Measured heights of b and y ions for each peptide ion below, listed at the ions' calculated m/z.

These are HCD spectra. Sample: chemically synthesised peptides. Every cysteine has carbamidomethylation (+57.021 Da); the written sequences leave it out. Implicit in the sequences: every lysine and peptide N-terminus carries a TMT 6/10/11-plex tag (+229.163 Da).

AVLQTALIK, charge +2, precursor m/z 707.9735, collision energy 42
301.21 = 100 b1+ | 376.28 = 63 y1+ | 400.28 = 80 b2+ | 489.36 = 25 y2+ |
513.36 = 33 b3+ | 602.44 = 15 y3+ | 641.42 = 24 b4+ | 673.48 = 11 y4+ |
742.47 = 15 b5+ | 774.53 = 12 y5+ | 813.50 = 19 b6+ | 902.59 = 6 y6+ |
926.59 = 10 b7+ | 1015.67 = 5 y7+ | 1039.67 = 3 b8+ | 1114.74 = 2 y8+

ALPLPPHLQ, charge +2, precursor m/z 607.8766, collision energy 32
147.08 = 3 y1+ | 260.16 = 10 y2+ | 301.21 = 7 b1+ | 397.22 = 7 y3+ |
414.29 = 21 b2+ | 478.30 = 95 b7++ | 494.27 = 9 y4+ | 511.34 = 5 b3+ |
534.84 = 25 b8++ | 591.32 = 34 y5+ | 624.43 = 100 b4+ | 721.48 = 5 b5+ |
801.46 = 3 y7+ | 955.59 = 3 b7+

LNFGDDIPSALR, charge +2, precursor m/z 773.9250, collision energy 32
175.12 = 32 y1+ | 288.20 = 3 y2+ | 343.25 = 30 b1+ | 359.24 = 2 y3+ |
457.30 = 18 b2+ | 543.32 = 20 y5+ | 604.37 = 9 b3+ | 656.41 = 100 y6+ |
661.39 = 3 b4+ | 771.44 = 27 y7+ | 776.41 = 25 b5+ | 886.46 = 2 y8+ |
891.44 = 84 b6+ | 943.48 = 9 y9+ | 1004.53 = 25 b7+ | 1090.55 = 7 y10+ |
1188.61 = 3 b9+ | 1204.60 = 16 y11+ | 1259.65 = 4 b10+ | 1372.73 = 5 b11+

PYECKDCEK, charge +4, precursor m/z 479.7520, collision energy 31
333.18 = 12 y3++ | 376.28 = 100 y1+ | 379.88 = 32 y5+++ | 390.69 = 11 y4++ |
433.23 = 5 y6+++ | 490.29 = 65 b2+ | 505.32 = 62 y2+ | 568.81 = 24 b5++ |
569.32 = 81 y5++ | 619.33 = 17 b3+ | 626.33 = 23 b6++ | 649.34 = 96 y6++ |
665.35 = 65 y3+ | 713.86 = 93 y7++ | 780.38 = 54 y4+

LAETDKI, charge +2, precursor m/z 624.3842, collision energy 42
343.25 = 69 b1+ | 414.29 = 41 b2+ | 489.36 = 100 y2+ | 543.33 = 42 b3+ |
558.84 = 9 b6++ | 604.39 = 14 y3+ | 644.38 = 13 b4+ | 705.43 = 26 y4+ |
759.41 = 61 b5+ | 834.48 = 15 y5+ | 905.51 = 36 y6+

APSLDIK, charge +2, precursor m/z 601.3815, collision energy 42
301.21 = 100 b1+ | 376.28 = 62 y1+ | 398.26 = 5 b2+ | 451.28 = 2 y6++ |
485.29 = 12 b3+ | 489.36 = 91 y2+ | 598.38 = 7 b4+ | 604.39 = 22 y3+ |
713.40 = 41 b5+ | 717.47 = 9 y4+ | 804.50 = 11 y5+ | 826.49 = 4 b6+ |
901.56 = 40 y6+

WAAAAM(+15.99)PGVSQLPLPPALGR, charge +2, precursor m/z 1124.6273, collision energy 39
175.12 = 15 y1+ | 232.14 = 10 y2+ | 345.22 = 3 y3+ | 416.25 = 77 b1+ |
487.29 = 78 b2+ | 513.31 = 13 y5+ | 531.33 = 3 y10++ | 558.32 = 90 b3+ |
610.37 = 82 y6+ | 629.36 = 93 b4+ | 700.40 = 100 b5+ | 701.41 = 22 y14++ |
723.45 = 4 y7+ | 820.50 = 53 y8+ | 847.43 = 20 b6+ | 933.59 = 11 y9+ |
1061.65 = 5 y10+ | 1148.68 = 17 y11+ | 1247.75 = 5 y12+ | 1304.77 = 5 y13+ |
1401.82 = 50 y14+